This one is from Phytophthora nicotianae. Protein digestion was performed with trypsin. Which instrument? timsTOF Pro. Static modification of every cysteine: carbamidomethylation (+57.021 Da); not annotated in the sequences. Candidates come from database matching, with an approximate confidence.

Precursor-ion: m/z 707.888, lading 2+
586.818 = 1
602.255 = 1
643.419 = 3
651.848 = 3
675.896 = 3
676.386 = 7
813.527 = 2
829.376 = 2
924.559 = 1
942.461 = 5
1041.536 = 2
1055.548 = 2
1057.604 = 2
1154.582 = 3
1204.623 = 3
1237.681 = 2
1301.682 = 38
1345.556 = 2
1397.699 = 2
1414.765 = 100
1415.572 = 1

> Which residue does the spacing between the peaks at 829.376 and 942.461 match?
The separation is 113.085, consistent with leucine or isoleucine (L/I) at residue mass 113.084.

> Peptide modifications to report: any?
Yes, report oxidation on M3 and deamidation on Q5.

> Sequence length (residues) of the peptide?
13 residues.

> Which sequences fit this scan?
IPM(ox)DQ(deam)AVGLLVNK (0.95)

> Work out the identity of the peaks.
m/z 1414.765: p
m/z 1301.682: y12
m/z 942.461: b9
m/z 643.419: y6
m/z 1204.623: y11
m/z 829.376: b8
m/z 1057.604: y10
m/z 1055.548: b10
m/z 1237.681: y12-CH4SO
m/z 813.527: y8
m/z 602.255: b5

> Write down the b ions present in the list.
b5, b8, b9 and b10.